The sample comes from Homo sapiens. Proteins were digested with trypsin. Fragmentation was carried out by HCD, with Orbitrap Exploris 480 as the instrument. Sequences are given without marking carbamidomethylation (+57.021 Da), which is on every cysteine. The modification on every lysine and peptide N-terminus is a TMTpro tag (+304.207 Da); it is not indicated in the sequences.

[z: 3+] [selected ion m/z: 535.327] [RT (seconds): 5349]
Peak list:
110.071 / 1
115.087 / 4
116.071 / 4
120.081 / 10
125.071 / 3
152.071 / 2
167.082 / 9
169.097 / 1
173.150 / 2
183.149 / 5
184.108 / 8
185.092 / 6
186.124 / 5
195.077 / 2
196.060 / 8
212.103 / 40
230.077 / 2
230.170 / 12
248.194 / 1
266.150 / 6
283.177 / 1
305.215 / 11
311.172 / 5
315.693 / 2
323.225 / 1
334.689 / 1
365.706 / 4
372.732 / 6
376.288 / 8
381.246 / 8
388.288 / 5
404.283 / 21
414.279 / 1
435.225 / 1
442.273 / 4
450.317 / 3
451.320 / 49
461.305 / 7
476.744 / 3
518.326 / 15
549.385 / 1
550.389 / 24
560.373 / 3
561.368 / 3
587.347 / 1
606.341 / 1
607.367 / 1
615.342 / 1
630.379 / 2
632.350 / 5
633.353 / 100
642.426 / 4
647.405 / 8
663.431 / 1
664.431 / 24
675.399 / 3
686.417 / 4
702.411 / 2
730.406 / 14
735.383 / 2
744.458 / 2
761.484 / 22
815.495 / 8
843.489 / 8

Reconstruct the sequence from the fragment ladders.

In neutral form, the 3+ precursor at m/z 535.327 has a mass of 1602.959 Da.

The y series is read from the C-terminus and starts from water plus a proton (19.018):
y1 451.320: +432.302 = K(+304.21)
y2 550.389: +99.069 = V
y3 664.431: +114.042 = N
y4 761.484: +97.053 = P
Subtract the last y ion from the whole peptide (MH+): 842.48 = a stretch of undetermined residues

b ions: N-terminus first, starting mass one proton (1.007):
b1 404.283: +403.276 = V with the terminal +304.21
b2 461.305: +57.022 = G
b3 518.326: +57.021 = G
b4 633.353: +115.027 = D
b5 730.406: +97.053 = P
b6 843.489: +113.083 = L/I

The matched sequence, VGGDPIPNVK, has a theoretical mass of 1602.959 Da. Telling L from I takes more than these masses.

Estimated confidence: very strong, 99%
Peak assignments: 184.108 = internal PN-CO, 212.103 = internal PN, 230.077 = internal GGD, 305.215 = whole tag, 311.172 = internal PNV, 372.732 = y4-NH3²⁺, 376.288 = a1, 381.246 = y4²⁺, 404.283 = b1, 451.320 = y1, 461.305 = b2, 518.326 = b3, 550.389 = y2, 615.342 = b4-H2O, 633.353 = b4, 647.405 = y3-NH3, 664.431 = y3, 702.411 = a5, 730.406 = b5, 744.458 = y4-NH3, 761.484 = y4, 815.495 = a6, 843.489 = b6